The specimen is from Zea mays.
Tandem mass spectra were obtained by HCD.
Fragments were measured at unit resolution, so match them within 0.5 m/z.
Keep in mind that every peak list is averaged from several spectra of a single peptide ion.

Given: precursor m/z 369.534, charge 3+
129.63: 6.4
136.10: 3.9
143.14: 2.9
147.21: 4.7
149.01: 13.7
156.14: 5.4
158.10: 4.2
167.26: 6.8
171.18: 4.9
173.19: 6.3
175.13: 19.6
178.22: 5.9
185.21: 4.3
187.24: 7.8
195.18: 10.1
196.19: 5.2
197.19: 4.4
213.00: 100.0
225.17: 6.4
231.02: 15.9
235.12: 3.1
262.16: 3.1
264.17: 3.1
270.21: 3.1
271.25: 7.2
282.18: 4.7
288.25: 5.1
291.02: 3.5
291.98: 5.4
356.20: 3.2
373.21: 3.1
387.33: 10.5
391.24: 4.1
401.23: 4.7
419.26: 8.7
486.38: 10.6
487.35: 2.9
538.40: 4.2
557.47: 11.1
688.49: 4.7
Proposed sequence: GHSHMAVVIR
Assignment confidence: 0.99
Alternatives: n/a
Formula: C47H79N17O12S | Theoretical neutral mass: 1105.5815 Da | Backbone bonds with an ion: 8 of 9 | Residues whose order the peaks leave open: G1-H2
Assigned peaks: 175.13 y1; 288.25 y2; 387.33 y3; 486.38 y4; 557.47 y5; 688.49 y6; 195.18 b2; 282.18 b3; 419.26 b4; 158.10 y1-NH3; 264.17 b3-H2O; 487.35 y4 isotope